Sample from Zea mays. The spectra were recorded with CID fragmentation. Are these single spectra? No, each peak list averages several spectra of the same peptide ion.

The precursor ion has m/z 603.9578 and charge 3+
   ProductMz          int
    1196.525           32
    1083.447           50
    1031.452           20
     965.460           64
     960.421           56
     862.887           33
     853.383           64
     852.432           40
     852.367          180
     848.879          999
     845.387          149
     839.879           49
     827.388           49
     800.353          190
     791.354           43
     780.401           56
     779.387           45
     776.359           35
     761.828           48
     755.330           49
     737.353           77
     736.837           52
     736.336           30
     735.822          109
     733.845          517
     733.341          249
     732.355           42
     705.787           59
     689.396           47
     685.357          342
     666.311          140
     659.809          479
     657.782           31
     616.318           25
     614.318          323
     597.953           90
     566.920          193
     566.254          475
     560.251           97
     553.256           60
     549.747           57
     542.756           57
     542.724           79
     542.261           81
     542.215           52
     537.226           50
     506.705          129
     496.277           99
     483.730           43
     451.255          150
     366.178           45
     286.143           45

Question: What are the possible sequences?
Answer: LPERPGEADC(cam)AYYLR
Confidence in the match: firm, 99%

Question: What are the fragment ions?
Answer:
286.14: ER internal
451.26: y3
496.28: b4
566.25: y14+++
597.95: prec-H2O+++
614.32: y4
657.78: y11++
666.31: PERPGE internal
685.36: y5
735.82: y12++
736.34: y12++ isotope
736.84: y12++ 2nd isotope
761.83: b13++
779.39: b7
791.35: y13-H2O++
800.35: y13++
839.88: y14-H2O++
845.39: y6
848.88: y14++
960.42: y7
965.46: b9
1031.45: y8
1196.53: b11